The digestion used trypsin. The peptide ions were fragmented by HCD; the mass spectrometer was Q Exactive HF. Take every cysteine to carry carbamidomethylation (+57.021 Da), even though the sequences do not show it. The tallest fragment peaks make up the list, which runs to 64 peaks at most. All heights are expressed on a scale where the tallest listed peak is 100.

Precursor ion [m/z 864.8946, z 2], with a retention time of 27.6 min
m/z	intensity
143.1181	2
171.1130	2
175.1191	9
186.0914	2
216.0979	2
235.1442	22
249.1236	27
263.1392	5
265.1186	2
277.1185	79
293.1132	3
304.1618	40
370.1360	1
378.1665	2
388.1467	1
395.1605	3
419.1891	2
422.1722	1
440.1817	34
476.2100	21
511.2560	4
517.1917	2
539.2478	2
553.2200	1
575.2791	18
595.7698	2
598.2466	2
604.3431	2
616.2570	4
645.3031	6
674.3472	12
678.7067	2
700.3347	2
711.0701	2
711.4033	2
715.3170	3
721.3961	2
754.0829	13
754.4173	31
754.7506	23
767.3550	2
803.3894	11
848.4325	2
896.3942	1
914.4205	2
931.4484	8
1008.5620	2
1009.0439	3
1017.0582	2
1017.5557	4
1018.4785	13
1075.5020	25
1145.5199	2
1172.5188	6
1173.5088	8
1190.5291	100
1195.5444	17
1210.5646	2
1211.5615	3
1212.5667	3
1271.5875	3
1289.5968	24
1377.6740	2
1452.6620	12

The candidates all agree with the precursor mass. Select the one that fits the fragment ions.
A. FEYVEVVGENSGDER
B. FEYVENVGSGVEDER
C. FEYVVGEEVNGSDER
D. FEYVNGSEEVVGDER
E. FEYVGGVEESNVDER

(D)
Match counts for b and y ions: 13 for A, 11 for B, 11 for C, 15 for D and 11 for E.

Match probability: 0.99
Identified fragments:
1190.5291 y11+
277.1185 b2+
304.1618 y2+
440.1817 b3+
249.1236 a2+
1289.5968 y12+
235.1442 YV-CO internal
476.2100 y4+
575.2791 y5+
674.3472 y6+
1452.6620 y13+
803.3894 y7+
175.1191 y1+
1173.5088 y11-NH3+
1172.5188 y11-H2O+
645.3031 y12++
263.1392 YV internal
511.2560 a4+
293.1132 EY internal
1271.5875 y12-H2O+
914.4205 y8-H2O+
419.1891 y3+
539.2478 b4+
265.1186 EY-CO internal
595.7698 y11++
422.1722 b3-H2O+
388.1467 NGSE internal